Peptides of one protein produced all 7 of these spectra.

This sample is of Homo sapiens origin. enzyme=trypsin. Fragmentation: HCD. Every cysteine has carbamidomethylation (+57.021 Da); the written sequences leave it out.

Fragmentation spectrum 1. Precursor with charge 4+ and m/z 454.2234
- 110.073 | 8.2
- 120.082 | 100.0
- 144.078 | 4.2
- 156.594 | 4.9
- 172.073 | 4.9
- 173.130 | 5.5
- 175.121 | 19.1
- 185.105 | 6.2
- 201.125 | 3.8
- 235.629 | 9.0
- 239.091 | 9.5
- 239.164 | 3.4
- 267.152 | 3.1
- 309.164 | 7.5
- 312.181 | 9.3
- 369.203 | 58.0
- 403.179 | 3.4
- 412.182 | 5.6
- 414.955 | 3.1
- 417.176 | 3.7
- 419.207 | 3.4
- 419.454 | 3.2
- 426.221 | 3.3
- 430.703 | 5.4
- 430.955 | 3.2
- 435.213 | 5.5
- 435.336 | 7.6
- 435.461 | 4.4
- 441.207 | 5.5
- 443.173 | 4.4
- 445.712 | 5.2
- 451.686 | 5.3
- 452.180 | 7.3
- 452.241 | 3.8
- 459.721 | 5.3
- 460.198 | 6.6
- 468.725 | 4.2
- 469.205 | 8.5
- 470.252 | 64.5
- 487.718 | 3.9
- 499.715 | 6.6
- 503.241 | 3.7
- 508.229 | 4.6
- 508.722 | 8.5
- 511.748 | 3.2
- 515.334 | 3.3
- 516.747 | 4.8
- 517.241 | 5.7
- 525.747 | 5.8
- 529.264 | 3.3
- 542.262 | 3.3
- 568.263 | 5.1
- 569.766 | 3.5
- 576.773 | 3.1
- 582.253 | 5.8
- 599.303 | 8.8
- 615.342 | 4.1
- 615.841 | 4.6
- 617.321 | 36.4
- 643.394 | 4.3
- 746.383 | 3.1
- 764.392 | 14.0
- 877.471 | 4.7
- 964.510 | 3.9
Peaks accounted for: 120.082 is imm. F; 470.252 is y4; 369.203 is y3; 617.321 is y5; 175.121 is y1; 764.392 is y6; 312.181 is y2; 235.629 is y4^2+; 469.205 is b9^2+; 110.073 is imm. H; 309.164 is y5^2+; 460.198 is b9-H2O^2+; 185.105 is y3^2+; 525.747 is b10^2+; 173.130 is internal LS-CO; 172.073 is b2; 156.594 is y2^2+; 516.747 is b10-H2O^2+; 877.471 is y7; 144.078 is a2; 964.510 is y8; 452.241 is y4-H2O; 201.125 is internal LS; 417.176 is b8-NH3^2+; 529.264 is y13^3+; 746.383 is y6-H2O
Best match: NGGSM[+15.9949]HHLSLFFTGHR (prob. 99%)

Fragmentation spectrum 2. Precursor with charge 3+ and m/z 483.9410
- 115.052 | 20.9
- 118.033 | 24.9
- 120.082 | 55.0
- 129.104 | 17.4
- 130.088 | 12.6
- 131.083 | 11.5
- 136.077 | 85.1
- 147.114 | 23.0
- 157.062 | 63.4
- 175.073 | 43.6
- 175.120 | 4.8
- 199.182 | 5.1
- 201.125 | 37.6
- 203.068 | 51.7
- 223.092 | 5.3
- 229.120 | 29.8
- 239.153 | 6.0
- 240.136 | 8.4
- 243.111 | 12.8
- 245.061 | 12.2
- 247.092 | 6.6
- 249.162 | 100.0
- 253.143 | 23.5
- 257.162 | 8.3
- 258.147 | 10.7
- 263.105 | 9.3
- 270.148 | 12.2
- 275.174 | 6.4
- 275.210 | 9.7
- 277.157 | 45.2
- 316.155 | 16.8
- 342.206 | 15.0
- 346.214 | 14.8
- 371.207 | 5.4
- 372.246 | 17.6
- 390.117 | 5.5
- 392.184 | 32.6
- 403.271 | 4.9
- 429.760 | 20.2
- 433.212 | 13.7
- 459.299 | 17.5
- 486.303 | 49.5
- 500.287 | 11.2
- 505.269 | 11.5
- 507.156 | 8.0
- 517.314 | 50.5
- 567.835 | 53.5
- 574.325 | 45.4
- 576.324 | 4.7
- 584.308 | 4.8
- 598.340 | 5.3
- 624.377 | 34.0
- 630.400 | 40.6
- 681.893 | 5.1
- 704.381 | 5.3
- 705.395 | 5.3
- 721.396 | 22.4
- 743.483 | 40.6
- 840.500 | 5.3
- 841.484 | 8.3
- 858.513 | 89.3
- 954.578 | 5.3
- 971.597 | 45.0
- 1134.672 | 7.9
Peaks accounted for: 249.162 is internal LY-CO; 858.513 is y7; 136.077 is imm. Y; 567.835 is y9^2+; 203.068 is b2; 517.314 is y4; 486.303 is y8^2+; 277.157 is internal LY; 971.597 is y8; 175.073 is a2; 630.400 is y5; 743.483 is y6; 201.125 is internal DL-CO; 624.377 is y10^2+; 392.184 is internal DLY; 229.120 is internal DL; 147.114 is y1; 429.760 is y7^2+; 372.246 is y6^2+; 129.104 is y1-H2O; 316.155 is b3; 342.206 is internal LDL; 243.111 is internal NQ; 130.088 is y1-NH3; 505.269 is internal DLYL; 500.287 is y4-NH3; 275.210 is y2; 257.162 is internal QK; 841.484 is y7-NH3; 1134.672 is y9; 371.207 is internal NQK; 954.578 is y8-NH3; 840.500 is y7-H2O; 681.893 is y11^2+; 403.271 is y3
Best match: SDLYLDLINQKK (prob. 99%)

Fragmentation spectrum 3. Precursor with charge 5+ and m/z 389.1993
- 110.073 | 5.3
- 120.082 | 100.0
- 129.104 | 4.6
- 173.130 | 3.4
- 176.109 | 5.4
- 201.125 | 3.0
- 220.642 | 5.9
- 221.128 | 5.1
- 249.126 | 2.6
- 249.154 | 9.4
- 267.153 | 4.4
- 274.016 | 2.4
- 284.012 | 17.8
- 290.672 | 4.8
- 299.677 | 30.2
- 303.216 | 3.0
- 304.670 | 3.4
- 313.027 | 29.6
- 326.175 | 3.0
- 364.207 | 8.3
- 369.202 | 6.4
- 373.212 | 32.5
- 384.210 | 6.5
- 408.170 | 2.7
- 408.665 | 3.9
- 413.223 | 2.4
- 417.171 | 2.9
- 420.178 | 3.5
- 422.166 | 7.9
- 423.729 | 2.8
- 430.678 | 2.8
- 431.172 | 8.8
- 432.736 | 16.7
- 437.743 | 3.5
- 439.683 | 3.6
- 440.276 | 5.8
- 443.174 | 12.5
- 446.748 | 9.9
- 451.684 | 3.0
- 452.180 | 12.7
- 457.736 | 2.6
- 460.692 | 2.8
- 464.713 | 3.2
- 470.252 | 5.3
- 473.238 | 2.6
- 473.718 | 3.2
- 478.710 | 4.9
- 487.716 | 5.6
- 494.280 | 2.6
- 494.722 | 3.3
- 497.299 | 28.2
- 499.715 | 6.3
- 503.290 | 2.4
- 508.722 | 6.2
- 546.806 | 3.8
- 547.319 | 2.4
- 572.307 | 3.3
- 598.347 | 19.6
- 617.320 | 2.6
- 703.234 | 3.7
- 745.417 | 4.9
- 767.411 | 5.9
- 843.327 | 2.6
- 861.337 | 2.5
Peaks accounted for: 120.082 is imm. F; 373.212 is y6^2+; 299.677 is y5^2+; 497.299 is y4; 598.347 is y5; 446.748 is y7^2+; 249.154 is y4^2+; 364.207 is y6-H2O^2+; 422.166 is internal M[+15.9949]HH; 220.642 is y3^2+; 440.276 is y3; 110.073 is imm. H; 221.128 is internal FT-CO; 745.417 is y6; 290.672 is y5-H2O^2+; 129.104 is y1-H2O; 546.806 is y9^2+; 437.743 is y7-H2O^2+; 173.130 is internal LS-CO; 303.216 is y2; 201.125 is internal LS; 417.171 is b8-NH3^2+; 460.692 is b9-NH3^2+; 249.126 is internal FT; 494.280 is y8-H2O^2+; 503.290 is y8^2+
Best match: NGGSM[+15.9949]HHLSLFFTGHRK (prob. 99%)

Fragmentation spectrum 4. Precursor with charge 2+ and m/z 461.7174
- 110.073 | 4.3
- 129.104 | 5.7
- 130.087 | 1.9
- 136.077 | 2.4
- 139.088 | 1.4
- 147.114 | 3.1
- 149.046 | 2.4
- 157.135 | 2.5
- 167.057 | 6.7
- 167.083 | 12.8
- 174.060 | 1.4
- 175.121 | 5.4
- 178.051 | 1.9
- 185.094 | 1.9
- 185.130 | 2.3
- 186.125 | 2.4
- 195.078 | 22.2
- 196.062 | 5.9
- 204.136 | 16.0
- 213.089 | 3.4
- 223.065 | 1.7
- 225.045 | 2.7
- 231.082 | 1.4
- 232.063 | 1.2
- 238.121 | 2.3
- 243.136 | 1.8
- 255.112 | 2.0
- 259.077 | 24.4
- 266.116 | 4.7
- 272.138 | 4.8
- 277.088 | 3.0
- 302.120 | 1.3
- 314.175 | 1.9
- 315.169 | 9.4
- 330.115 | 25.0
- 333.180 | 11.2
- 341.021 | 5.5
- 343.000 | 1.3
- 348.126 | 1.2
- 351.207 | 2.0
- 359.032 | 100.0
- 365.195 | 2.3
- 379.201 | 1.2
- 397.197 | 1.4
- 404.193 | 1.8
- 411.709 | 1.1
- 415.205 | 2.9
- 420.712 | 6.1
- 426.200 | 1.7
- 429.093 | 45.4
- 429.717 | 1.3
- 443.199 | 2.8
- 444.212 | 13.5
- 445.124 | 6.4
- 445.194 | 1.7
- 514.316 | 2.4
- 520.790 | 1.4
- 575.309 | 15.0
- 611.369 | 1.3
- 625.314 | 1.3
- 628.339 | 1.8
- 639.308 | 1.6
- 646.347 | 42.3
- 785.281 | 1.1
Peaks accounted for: 646.347 is y6; 330.115 is b3-H2O; 259.077 is b2-H2O; 204.136 is y2; 575.309 is y5; 444.212 is y4-H2O; 333.180 is y3; 315.169 is y3-H2O; 129.104 is y1-H2O; 213.089 is b2-CH4SO; 147.114 is y1; 277.088 is b2; 443.199 is b4-H2O; 186.125 is y2-H2O; 365.195 is y7-CH4SO^2+; 314.175 is internal ALE; 130.087 is y1-NH3; 628.339 is y6-H2O; 445.194 is y4-NH3; 397.197 is y7^2+; 429.717 is precursor-CH4SO^2+; 348.126 is b3
Best match: EM[+15.9949]ALEEGK (prob. 99%)

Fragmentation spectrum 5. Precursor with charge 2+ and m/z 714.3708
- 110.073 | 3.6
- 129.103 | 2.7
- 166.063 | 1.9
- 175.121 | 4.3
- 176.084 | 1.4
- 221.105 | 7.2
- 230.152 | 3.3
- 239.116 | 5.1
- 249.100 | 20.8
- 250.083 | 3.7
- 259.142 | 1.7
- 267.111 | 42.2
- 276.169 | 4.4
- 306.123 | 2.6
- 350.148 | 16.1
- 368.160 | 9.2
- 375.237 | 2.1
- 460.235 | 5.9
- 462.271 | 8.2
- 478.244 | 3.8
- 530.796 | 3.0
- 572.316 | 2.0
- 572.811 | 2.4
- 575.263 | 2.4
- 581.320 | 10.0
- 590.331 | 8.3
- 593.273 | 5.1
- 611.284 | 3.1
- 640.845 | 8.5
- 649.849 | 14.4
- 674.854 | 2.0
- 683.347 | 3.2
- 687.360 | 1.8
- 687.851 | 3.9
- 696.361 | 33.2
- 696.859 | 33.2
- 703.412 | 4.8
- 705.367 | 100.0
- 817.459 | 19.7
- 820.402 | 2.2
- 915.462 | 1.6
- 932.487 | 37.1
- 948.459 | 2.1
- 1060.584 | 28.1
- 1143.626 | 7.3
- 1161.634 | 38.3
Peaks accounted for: 705.367 is precursor-H2O^2+; 267.111 is b2; 1161.634 is y10; 932.487 is y8; 1060.584 is y9; 249.100 is b2-H2O; 817.459 is y7; 350.148 is b3-H2O; 649.849 is y11^2+; 581.320 is y10^2+; 368.160 is b3; 640.845 is y11-H2O^2+; 590.331 is y5; 462.271 is y4; 1143.626 is y10-H2O; 593.273 is b5-H2O; 239.116 is a2; 703.412 is y6; 276.169 is y2; 175.121 is y1; 478.244 is b4-H2O; 110.073 is imm. H; 230.152 is internal TK; 611.284 is b5; 530.796 is y9^2+; 572.811 is y10-NH3^2+; 820.402 is b7-H2O; 948.459 is b8-H2O; 375.237 is y3; 572.316 is y5-H2O; 259.142 is y2-NH3; 915.462 is y8-NH3
Best match: EHTKDNLQSVTR (prob. 99%)

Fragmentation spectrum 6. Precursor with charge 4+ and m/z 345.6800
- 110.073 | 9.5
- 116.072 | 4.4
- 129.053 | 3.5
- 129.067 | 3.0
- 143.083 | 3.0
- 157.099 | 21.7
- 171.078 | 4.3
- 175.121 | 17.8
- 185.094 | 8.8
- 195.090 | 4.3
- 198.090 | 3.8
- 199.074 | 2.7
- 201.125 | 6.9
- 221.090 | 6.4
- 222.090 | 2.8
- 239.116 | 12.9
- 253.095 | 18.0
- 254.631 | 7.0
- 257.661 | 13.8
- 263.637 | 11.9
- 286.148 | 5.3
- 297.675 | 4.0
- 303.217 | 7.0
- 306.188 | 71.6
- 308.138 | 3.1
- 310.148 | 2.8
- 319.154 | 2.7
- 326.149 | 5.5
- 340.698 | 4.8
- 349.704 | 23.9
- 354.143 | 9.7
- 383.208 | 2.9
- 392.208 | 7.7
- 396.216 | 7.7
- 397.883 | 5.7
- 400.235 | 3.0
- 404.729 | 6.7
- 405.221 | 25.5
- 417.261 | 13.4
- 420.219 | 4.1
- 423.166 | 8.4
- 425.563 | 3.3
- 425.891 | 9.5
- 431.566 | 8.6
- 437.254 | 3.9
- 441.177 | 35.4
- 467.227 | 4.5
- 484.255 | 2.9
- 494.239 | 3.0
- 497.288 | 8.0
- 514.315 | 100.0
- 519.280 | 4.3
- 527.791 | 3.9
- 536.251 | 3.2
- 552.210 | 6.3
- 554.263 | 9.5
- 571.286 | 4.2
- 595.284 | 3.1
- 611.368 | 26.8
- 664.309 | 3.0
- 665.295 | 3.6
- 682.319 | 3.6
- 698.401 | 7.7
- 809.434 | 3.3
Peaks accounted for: 514.315 is y4; 306.188 is y5^2+; 441.177 is b4; 611.368 is y5; 405.221 is y7-NH3^2+; 349.704 is y6^2+; 157.099 is internal SP-CO; 253.095 is internal HD; 175.121 is y1; 257.661 is y4^2+; 417.261 is y3; 239.116 is internal TH; 354.143 is internal THD; 554.263 is b5; 110.073 is imm. H; 185.094 is internal SP; 431.566 is y11^3+; 423.166 is b4-H2O; 497.288 is y4-NH3; 698.401 is y6; 303.217 is y2; 404.729 is y7-H2O^2+; 221.090 is b4^2+; 397.883 is y10^3+; 326.149 is b3; 340.698 is y6-H2O^2+; 467.227 is internal THDL; 171.078 is b2-H2O; 519.280 is y9-NH3^2+; 297.675 is y5-NH3^2+; 437.254 is internal PPNK; 527.791 is y9^2+; 682.319 is b6; 665.295 is b6-NH3; 809.434 is y7-NH3; 536.251 is b5-H2O; 308.138 is b3-H2O; 494.239 is internal HDLQ; 664.309 is b6-H2O; 400.235 is y3-NH3
Best match: STHDLQSPPNKR (prob. 90%)

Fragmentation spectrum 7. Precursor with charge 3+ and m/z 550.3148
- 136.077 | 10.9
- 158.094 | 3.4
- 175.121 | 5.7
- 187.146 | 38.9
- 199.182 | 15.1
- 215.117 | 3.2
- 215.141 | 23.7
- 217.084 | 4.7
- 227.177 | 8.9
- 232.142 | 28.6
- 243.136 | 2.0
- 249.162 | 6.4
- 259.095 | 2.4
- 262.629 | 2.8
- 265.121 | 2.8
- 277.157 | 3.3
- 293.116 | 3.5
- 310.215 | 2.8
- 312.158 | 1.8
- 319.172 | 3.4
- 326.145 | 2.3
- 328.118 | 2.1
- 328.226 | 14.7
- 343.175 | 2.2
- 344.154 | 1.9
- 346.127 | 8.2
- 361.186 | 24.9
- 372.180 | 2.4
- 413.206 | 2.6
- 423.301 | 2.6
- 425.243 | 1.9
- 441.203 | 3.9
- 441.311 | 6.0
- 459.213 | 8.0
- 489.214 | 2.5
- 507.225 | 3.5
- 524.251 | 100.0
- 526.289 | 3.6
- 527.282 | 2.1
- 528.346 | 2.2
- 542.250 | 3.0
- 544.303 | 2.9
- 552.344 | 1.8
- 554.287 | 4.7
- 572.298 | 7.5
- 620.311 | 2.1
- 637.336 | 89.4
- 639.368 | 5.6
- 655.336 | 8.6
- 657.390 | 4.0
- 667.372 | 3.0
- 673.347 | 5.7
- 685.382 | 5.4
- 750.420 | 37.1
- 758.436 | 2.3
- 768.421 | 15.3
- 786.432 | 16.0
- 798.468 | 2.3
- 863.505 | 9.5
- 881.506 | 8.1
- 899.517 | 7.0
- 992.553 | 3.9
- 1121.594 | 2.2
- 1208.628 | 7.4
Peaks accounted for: 524.251 is y4; 637.336 is y5; 187.146 is a2; 750.420 is y6; 232.142 is y2; 361.186 is y3; 215.141 is b2; 786.432 is b7; 768.421 is b7-H2O; 199.182 is internal LL-CO; 328.226 is b3; 136.077 is imm. Y; 863.505 is y7; 227.177 is internal LL; 346.127 is internal SEE; 881.506 is b8-H2O; 459.213 is internal LSEE; 1208.628 is y10; 899.517 is b8; 249.162 is internal LY-CO; 441.311 is b4; 175.121 is y1; 217.084 is internal SE; 657.390 is b6; 992.553 is y8; 507.225 is y4-NH3; 293.116 is internal YE; 158.094 is y1-NH3; 319.172 is y5^2+; 277.157 is internal LY; 215.117 is y2-NH3; 265.121 is internal YE-CO; 262.629 is y4^2+; 310.215 is b3-H2O; 423.301 is b4-H2O; 372.180 is internal EEL; 259.095 is internal EE; 758.436 is a7; 343.175 is y3-H2O; 1121.594 is y9; 528.346 is b5; 328.118 is internal SEE-H2O; 620.311 is y5-NH3; 243.136 is internal EL
Best match: TLLLSEELLLYEGR (prob. 99%)

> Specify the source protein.
Regulator of G-protein signaling 3 (RGS3, P49796).

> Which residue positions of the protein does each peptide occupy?
STHDLQSPPNKR (395-406), TLLLSEELLLYEGR (568-581), EMALEEGK (690-697), NGGSMHHLSLFFTGHR (989-1004), NGGSMHHLSLFFTGHRK (989-1005), EHTKDNLQSVTR (1146-1157), SDLYLDLINQKK (1182-1193).

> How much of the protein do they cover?
75 out of 1198 residues (6%).